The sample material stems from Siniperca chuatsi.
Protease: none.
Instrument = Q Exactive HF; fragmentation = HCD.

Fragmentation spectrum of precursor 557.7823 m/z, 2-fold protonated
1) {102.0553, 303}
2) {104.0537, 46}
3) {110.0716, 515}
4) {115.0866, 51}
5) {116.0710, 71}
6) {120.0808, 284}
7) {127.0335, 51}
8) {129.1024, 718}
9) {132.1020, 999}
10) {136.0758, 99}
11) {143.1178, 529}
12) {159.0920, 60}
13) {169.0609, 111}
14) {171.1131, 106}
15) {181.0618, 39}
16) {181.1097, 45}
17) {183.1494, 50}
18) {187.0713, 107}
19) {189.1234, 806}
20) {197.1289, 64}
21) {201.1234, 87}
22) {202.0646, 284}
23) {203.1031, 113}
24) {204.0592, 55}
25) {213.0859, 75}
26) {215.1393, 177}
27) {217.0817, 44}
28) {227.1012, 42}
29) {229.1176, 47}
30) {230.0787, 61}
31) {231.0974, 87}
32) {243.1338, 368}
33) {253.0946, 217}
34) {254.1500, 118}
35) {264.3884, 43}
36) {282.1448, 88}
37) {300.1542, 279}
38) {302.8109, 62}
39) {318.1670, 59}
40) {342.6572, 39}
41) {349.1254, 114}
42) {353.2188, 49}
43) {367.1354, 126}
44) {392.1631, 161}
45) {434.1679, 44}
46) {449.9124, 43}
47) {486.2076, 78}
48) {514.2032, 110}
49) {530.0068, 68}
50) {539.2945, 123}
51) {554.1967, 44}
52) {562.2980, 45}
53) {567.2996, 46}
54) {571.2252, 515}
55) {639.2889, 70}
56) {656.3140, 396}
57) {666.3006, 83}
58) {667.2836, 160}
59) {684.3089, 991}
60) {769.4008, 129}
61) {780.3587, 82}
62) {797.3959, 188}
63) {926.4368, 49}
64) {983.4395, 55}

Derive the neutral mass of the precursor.
Subtract 1.00728 from the m/z and multiply the result by 2: 1113.550 Da.

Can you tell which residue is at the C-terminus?
L/I, leucine or isoleucine.

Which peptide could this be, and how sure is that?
{"HDNFGIIEGL": 0.99}

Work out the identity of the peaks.
  102.06 immonium E
  110.07 immonium H
  120.08 immonium F
  132.10 y1
  169.06 internal EG-H2O
  171.11 y2-H2O
  187.07 internal EG
  189.12 y2
  215.14 internal IE-CO
  230.08 internal DN
  243.13 internal IE
  253.09 b2
  300.15 y3-H2O
  318.17 y3
  342.66 b6^2+
  349.13 b3-H2O
  367.14 b3
  434.17 internal DNFG
  486.21 a4
  514.20 b4
  554.20 b5-NH3
  571.23 b5
  656.31 a6
  666.30 b6-H2O
  667.28 b6-NH3
  684.31 b6
  769.40 a7
  780.36 b7-NH3
  797.40 b7
  926.44 b8

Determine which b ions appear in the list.
b2, b3, b4, b5, b6, b7 and b8.

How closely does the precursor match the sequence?
The computed m/z is 557.7800; the error is therefore +4.1 ppm.

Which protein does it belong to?
Glyceraldehyde-3-phosphate dehydrogenase (D7RF66), residues 163 to 172.